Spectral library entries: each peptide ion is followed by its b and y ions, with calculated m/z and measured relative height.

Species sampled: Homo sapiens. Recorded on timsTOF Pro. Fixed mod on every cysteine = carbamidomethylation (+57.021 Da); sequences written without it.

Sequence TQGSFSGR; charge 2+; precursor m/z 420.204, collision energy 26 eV
610.294=100% = y6
553.273=95% = y5
738.353=62% = y7
319.172=56% = y3
466.241=42% = y4

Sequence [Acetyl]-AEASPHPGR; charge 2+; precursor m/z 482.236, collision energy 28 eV
721.374=100% = y7
329.193=88% = y3
563.305=80% = y5
650.337=74% = y6
243.098=73% = b2
314.135=61% = b3
466.252=59% = y4
635.278=48% = b6
732.331=38% = b7
850.417=35% = y8
401.167=19% = b4

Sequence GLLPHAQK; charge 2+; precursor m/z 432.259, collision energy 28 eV
693.404=100% = y6
483.267=86% = y4
580.320=57% = y5
717.404=52% = b7
346.208=44% = y3

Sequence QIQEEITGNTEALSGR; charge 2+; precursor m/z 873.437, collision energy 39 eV
1005.496=100% = y10
904.448=57% = y9
733.384=50% = y7
1247.623=41% = y12
370.208=32% = b3
432.257=29% = y4
628.294=28% = b5
232.140=23% = y2
842.425=22% = b7
847.427=22% = y8
319.172=22% = y3
1504.724=21% = y14
632.336=19% = y6
499.251=18% = b4
503.294=18% = y5
1118.580=17% = y11
899.447=13% = b8
1376.665=11% = y13
1314.617=10% = b12
741.378=9% = b6
1427.701=6% = b13
1114.537=4% = b10

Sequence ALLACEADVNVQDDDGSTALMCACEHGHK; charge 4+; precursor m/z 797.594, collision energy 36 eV
751.321=100% = y13++
952.372=100% = y17++
998.393=96% = y8
943.455=82% = b9
838.362=65% = y7
369.250=64% = b4
657.281=59% = y11++
894.859=57% = y16++
1065.936=55% = y19++
1230.005=54% = y22++
844.387=53% = b8
658.323=51% = b6
779.832=51% = y14++
1057.498=46% = b10
707.805=45% = y12++
1129.434=43% = y9
1016.401=36% = y18++
837.345=34% = y15++
298.213=29% = b3

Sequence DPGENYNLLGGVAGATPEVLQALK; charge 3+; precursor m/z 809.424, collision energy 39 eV
1016.468=100% = b9
790.300=93% = b7
1069.625=85% = y10
572.377=67% = y5
676.257=67% = b6
800.488=67% = y7
671.445=61% = y6
1126.647=60% = y11
1130.511=56% = b11
331.234=55% = y3
998.588=51% = y9
1229.580=48% = b12
1197.684=42% = y12
1073.490=27% = b10
897.540=24% = y8
903.384=20% = b8

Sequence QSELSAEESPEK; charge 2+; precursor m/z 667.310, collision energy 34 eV
789.362=100% = y7
876.395=91% = y8
460.240=85% = y4
589.283=79% = y5
345.140=77% = b3
458.225=64% = b4
961.411=61% = b9
1187.506=51% = b11
718.325=44% = y6
989.479=41% = y9
1205.553=34% = y11
373.208=32% = y3
1118.521=29% = y10

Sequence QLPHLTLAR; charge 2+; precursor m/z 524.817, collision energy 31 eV
807.484=100% = y7
460.288=59% = y4
339.203=55% = b3
710.431=35% = y6
589.346=29% = b5
476.262=27% = b4
573.372=25% = y5
359.240=23% = y3
690.393=21% = b6
920.568=14% = y8

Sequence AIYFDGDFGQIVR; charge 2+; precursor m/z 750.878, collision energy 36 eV
1153.564=100% = y10
719.420=97% = y6
387.271=95% = y3
1006.495=84% = y9
610.287=76% = b5
1316.627=74% = y11
572.352=70% = y5
891.468=50% = y8
834.447=48% = y7
929.404=30% = b8

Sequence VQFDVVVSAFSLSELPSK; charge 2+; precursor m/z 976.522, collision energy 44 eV
860.472=100% = y8
773.440=58% = y7
331.198=52% = y3
589.298=52% = b5
1007.541=45% = y9
874.467=42% = b8
490.230=42% = b4
787.435=41% = b7
1165.610=41% = y11
688.366=30% = b6
945.504=28% = b9
573.324=27% = y5
444.282=23% = y4
1264.678=16% = y12
1363.747=12% = y13

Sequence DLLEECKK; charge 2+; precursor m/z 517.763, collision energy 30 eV
693.324=100% = y5
806.408=69% = y6
435.238=40% = y3
564.281=30% = y4
600.288=28% = b5
229.118=27% = b2
275.208=23% = y2
919.492=19% = y7

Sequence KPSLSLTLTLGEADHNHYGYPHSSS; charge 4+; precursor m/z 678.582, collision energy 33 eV
727.435=100% = b7
736.303=74% = y13++
626.387=62% = b6
313.187=56% = b3
885.877=56% = y16++
941.567=51% = b9
514.226=48% = y5
897.374=43% = y8

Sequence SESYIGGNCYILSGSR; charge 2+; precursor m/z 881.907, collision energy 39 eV
467.177=100% = b4
406.204=99% = y4
519.289=95% = y5
319.172=89% = y3
632.373=78% = y6
304.114=64% = b3
580.261=62% = b5
1126.531=59% = y10
1244.525=54% = b11
795.436=51% = y7
1183.552=44% = y11
955.467=42% = y8
1546.732=37% = y14
1069.510=32% = y9
808.347=21% = b8
1296.636=12% = y12